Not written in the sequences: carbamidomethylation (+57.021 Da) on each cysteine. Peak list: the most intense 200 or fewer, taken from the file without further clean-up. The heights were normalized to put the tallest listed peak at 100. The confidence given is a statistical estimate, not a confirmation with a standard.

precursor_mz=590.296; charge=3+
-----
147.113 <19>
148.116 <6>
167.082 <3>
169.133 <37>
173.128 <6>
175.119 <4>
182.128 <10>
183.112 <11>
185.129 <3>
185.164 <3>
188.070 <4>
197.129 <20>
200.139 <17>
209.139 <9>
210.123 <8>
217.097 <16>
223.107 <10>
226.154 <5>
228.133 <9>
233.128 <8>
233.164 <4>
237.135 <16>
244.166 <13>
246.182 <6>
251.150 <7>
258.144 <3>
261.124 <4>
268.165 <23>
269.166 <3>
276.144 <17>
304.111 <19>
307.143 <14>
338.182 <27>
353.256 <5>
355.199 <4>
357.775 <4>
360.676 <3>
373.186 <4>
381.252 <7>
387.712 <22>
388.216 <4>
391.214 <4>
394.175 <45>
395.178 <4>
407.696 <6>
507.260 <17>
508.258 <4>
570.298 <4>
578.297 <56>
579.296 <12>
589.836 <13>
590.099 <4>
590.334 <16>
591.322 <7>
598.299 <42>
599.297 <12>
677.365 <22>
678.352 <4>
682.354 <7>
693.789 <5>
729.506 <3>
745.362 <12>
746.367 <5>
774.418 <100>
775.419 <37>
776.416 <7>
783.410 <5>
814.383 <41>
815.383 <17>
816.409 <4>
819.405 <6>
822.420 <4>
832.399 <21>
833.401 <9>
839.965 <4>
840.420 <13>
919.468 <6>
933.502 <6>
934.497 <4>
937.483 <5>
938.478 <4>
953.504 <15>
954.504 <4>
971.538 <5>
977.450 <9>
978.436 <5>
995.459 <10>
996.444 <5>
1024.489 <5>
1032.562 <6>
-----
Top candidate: HVTPYFSYPVAISCK (99%)
Mods: only the fixed ones; Backbone bonds with an ion: 13 of 14; From protein: Thyrotropin subunit beta (TSHB, P01223); Observed mass: 1767.866 Da; Order not shown by the fragments: P4-Y5
Annotated peaks: 147.113 -> y1, 169.133 -> PV-28 internal, 185.129 -> AI internal, 197.129 -> PV internal, 209.139 -> a2, 233.128 -> PY-28 internal, 237.135 -> b2, 261.124 -> PY internal, 268.165 -> PVA internal, 269.166 -> PVA internal 13C, 307.143 -> y2, 338.182 -> b3, 373.186 -> b6(2+), 381.252 -> PVAI internal, 387.712 -> y7(2+), 388.216 -> y7(2+) 13C, 394.175 -> y3, 395.178 -> y3 13C, 407.696 -> b7-18(2+), 507.260 -> y4, 578.297 -> y5, 579.296 -> y5 13C, 598.299 -> b5, 599.297 -> b5 13C, 677.365 -> y6, 745.362 -> b6, 746.367 -> b6 13C, 774.418 -> y7, 775.419 -> y7 13C, 776.416 -> y7 13C2, 814.383 -> b7-18, 815.383 -> b7-18 13C, 816.409 -> y14(2+), 832.399 -> b7, 833.401 -> b7 13C, 919.468 -> y8-18, 937.483 -> y8, 938.478 -> y8 13C, 977.450 -> b8-18, 995.459 -> b8

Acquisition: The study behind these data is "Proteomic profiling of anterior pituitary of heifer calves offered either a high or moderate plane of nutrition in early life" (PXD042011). Taxonomy: Bos taurus. The study asks how an enhanced plane of nutrition in early life affects the anterior pituitary proteome of heifer calves. Calves were fed a high or moderate plane of nutrition from 3 to 21 weeks of age. Anterior pituitary tissue was then harvested for label-free proteomics. The sample: material: anterior pituitary; time: 21 weeks of age. Digestion enzyme: trypsin. How were the spectra acquired? On Q Exactive HF, using HCD.